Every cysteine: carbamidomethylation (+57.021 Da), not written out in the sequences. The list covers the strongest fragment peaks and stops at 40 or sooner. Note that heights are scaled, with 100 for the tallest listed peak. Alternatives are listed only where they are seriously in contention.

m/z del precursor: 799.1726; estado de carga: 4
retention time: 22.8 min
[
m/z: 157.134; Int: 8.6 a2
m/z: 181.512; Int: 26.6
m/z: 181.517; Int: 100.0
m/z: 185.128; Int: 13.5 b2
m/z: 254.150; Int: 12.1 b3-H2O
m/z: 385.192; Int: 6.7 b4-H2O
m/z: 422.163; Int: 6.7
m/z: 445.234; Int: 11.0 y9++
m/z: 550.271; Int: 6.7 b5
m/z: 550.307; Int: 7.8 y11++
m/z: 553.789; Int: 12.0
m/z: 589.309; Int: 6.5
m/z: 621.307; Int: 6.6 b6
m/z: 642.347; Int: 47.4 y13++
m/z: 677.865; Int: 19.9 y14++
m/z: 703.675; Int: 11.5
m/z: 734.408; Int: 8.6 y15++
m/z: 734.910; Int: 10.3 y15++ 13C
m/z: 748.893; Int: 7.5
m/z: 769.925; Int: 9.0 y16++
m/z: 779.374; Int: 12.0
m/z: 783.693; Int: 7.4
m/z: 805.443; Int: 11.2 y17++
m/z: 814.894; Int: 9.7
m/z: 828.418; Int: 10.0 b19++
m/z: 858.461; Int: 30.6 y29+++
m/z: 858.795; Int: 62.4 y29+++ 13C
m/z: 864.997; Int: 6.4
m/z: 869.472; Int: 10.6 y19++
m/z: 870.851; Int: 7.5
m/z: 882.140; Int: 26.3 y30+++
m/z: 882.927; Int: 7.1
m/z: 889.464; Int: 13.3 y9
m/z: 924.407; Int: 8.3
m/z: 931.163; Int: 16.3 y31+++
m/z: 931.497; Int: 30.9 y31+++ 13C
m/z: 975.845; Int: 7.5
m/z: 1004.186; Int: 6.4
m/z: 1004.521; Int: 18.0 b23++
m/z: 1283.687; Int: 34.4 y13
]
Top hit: ALSMFAPSRPGAGGGVGAAALAPSPLPHTPAGGPR
Match probability: 90%
Close rivals: none close
Mods: none; Elemental formula: C141H225N43O40S; Matched intensity: 64%; Protein: Uncharacterized protein (CHLRE_16g658900v5, A0A2K3CTE7)

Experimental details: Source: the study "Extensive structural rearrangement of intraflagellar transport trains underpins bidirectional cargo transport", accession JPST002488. Sample origin: Chlamydomonas reinhardtii. Digestion protease: trypsin. Data acquired on Orbitrap Eclipse.